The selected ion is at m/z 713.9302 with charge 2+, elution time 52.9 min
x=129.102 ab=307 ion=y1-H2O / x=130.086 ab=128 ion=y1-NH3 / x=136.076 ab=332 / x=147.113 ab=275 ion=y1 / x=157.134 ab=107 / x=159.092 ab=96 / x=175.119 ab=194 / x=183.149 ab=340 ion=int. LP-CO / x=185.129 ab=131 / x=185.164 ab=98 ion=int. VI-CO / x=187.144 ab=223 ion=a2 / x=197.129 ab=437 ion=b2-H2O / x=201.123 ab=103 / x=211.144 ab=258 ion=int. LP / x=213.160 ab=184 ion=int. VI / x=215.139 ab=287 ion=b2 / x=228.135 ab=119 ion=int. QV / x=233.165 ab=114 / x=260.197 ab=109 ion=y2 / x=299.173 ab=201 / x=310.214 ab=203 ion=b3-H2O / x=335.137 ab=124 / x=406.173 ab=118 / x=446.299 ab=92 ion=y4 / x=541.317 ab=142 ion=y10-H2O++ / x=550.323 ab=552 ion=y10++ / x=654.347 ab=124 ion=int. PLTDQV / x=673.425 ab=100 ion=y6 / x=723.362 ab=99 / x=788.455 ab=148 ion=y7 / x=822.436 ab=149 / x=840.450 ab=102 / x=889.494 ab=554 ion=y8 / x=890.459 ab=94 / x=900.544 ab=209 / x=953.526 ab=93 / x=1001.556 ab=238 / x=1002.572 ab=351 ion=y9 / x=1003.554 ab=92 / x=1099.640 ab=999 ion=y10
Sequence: LTLPLTDQVSVIK (prob. 99%)
Formula: C65H115N15O20
Calculated mass: 1425.8443 Da
Measured neutral mass: 1425.846 Da
Residues whose order the peaks leave open: L1-T2, Q8-V9, S10-V11

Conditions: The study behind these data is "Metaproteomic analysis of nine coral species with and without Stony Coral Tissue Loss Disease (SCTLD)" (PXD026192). The sample: organism: Pseudodiploria strigosa; material: coral nubbin (tissue with skeleton). Proteins were subjected to digestion with trypsin. Note that the instrument was Orbitrap Fusion Lumos.